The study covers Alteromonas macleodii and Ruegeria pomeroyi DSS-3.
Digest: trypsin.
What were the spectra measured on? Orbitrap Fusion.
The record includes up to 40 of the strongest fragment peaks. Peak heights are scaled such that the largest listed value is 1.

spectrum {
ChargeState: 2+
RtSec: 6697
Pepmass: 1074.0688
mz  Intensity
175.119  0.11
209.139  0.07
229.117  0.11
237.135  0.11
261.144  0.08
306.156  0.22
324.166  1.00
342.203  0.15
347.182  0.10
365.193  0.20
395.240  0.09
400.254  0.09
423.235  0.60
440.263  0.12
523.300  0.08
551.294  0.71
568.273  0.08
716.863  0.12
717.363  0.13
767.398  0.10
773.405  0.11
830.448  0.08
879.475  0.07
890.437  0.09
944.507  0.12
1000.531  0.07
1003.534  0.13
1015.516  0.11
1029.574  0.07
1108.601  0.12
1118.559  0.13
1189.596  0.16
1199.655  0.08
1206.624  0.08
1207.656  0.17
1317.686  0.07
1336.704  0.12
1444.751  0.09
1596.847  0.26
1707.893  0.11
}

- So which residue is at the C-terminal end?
  The residue is glutamate (E).

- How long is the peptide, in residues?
  Length: 20 residues.

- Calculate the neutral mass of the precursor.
  It is 2146.123 Da, since (m/z − 1.00728) × 2 gives that value.

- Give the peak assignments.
  209.139 (internal VH-CO), 229.117 (internal ID), 237.135 (internal VH), 261.144 (y2), 306.156 (b3-H2O), 324.166 (b3), 342.203 (internal DLL), 365.193 (internal HVQ), 395.240 (a4), 423.235 (b4), 523.300 (a5), 551.294 (b5), 568.273 (internal PGGQID), 716.863 (b14++), 717.363 (b14++ 13C), 773.405 (b15++), 830.448 (y7), 879.475 (b17++), 1003.534 (b10), 1029.574 (y9), 1118.559 (b11), 1189.596 (b12), 1317.686 (b13), 1596.847 (y15), 1707.893 (y16-NH3)

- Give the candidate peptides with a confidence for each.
  SVHVQPGGQIDAKDLLVELE, probability 99%

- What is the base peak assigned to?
  Peak m/z 324.166 -> b3: the first 3 residues (SVH), charge 1+.

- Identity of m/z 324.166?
  Identity of m/z 324.166: b3 - the first 3 residues (SVH), charge 1+.

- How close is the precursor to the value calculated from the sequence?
  Since the calculated m/z is 1074.0708, the error works out to -1.8 ppm.

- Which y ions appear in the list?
  y2, y7, y9 and y15.